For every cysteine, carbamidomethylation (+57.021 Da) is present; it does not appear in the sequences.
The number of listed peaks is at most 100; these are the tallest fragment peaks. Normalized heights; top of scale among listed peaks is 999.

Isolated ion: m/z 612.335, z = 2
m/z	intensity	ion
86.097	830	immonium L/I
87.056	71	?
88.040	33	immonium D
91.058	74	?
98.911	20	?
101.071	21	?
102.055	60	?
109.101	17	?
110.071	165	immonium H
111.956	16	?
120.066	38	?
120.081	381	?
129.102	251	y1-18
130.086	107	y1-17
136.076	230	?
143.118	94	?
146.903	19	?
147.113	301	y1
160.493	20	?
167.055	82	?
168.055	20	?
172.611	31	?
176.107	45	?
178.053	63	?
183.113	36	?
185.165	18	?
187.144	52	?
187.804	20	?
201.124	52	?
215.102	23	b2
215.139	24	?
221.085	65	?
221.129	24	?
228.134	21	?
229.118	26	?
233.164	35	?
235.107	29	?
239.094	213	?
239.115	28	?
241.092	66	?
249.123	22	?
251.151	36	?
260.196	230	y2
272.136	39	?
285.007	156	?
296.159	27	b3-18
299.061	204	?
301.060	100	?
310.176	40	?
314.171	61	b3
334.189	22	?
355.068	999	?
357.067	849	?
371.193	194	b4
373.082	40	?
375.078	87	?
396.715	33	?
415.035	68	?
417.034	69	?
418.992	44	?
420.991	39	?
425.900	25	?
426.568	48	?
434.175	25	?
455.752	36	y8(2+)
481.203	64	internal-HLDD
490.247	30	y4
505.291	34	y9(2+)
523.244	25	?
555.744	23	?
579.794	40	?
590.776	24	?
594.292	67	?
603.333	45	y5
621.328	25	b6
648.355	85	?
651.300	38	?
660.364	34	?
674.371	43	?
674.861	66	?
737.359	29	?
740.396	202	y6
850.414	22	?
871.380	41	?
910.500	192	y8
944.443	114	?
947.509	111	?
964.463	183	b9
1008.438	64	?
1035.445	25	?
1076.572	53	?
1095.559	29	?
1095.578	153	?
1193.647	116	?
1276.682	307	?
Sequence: (+27.99)-VSVGIHLDDLK (prob. 0.75); else VS(+27.99)VGIHLDDLK (prob. 0.15)
Measured neutral mass: 1222.655 Da

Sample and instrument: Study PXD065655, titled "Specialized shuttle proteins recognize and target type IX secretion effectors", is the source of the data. Sampled organism(s): Flavobacterium johnsoniae. The study asks which PorP/SprF-like shuttle proteins recognize Type B C-terminal domains (CTDs) of type IX secretion substrates in Flavobacterium johnsoniae. Strains producing sfGFP fused to various CTDs, or periplasmic sfGFP as a control, were cross-linked and anti-GFP pull-downs were analysed by label-free quantitative proteomics, with three biological replicates each injected three times. Proteins were subjected to digestion with trypsin. The peptides were measured on Q Exactive Plus. These are deconvoluted peaks, so an ion of higher charge, the precursor included, can appear at its 1+ m/z.